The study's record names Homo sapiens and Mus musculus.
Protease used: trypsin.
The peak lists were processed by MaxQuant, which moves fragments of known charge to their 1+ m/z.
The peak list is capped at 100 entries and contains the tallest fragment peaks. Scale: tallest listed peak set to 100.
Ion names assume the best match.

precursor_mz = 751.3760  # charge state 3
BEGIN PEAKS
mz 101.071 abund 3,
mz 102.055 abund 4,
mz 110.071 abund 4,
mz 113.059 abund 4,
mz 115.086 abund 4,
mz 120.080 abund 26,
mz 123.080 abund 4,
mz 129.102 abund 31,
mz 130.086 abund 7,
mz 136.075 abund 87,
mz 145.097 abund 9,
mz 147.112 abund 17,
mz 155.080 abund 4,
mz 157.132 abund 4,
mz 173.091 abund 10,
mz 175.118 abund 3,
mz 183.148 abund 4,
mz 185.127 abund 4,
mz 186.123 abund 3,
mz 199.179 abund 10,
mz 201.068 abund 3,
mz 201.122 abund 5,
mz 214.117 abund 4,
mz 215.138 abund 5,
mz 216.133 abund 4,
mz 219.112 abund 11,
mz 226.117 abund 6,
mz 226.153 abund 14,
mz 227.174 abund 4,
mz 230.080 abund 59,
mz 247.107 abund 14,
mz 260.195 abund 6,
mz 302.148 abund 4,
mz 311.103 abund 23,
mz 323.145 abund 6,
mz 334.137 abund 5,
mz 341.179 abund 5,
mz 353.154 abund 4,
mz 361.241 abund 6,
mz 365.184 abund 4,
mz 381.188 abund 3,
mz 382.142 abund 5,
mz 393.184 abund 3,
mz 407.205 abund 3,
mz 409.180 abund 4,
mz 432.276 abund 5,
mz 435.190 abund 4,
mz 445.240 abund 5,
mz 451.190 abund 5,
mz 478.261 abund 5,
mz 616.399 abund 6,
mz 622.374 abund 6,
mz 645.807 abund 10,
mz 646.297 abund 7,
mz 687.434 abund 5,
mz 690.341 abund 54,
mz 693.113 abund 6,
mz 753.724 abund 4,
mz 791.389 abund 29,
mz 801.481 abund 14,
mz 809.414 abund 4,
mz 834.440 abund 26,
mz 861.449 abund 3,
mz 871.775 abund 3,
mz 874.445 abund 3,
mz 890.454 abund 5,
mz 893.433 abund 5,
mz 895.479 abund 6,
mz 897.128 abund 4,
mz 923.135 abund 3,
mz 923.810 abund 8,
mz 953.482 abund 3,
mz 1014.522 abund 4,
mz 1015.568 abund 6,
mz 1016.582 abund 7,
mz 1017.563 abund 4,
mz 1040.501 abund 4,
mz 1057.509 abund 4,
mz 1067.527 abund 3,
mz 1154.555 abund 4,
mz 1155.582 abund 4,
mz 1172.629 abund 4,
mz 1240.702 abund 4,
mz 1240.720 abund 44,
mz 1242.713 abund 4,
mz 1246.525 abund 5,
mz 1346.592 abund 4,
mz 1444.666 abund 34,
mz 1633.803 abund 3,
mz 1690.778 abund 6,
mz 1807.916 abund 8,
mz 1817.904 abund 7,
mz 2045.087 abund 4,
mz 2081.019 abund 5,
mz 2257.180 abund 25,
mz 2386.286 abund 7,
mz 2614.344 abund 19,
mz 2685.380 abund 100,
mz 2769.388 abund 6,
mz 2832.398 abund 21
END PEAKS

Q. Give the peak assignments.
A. 147.112: y1, 365.184: y2, 478.261: y3, 690.341: y5, 791.389: y6, 1067.527: y8, 1154.555: y9, 1633.803: y13, 1817.904: y15, 1040.501: y17++, 173.091: b2, 435.190: b4, 834.440: b8, 129.102: y1-H2O, 130.086: y1-NH3, 155.080: b2-H2O, 302.148: b3-H2O, 1444.666: b13-NH3, 145.097: a2, 334.137: internal-FDA, 120.080: immonium F, 136.075: immonium Y

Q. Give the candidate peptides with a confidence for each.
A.
1) ATFDAISKTYSYLTPDLW[Dioxidation]K (0.90)

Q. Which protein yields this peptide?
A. Small ribosomal subunit protein uS5 (RPS2, P15880, Homo sapiens), residues 239 to 257 (other genes whose proteins hold it: 1).

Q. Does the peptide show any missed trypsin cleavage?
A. Missed cleavage count: 1; located after K8.

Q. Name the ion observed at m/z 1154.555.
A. mz=1154.555; ion=y9; description=the last 9 residues (SYLTPDLWK), charge 1+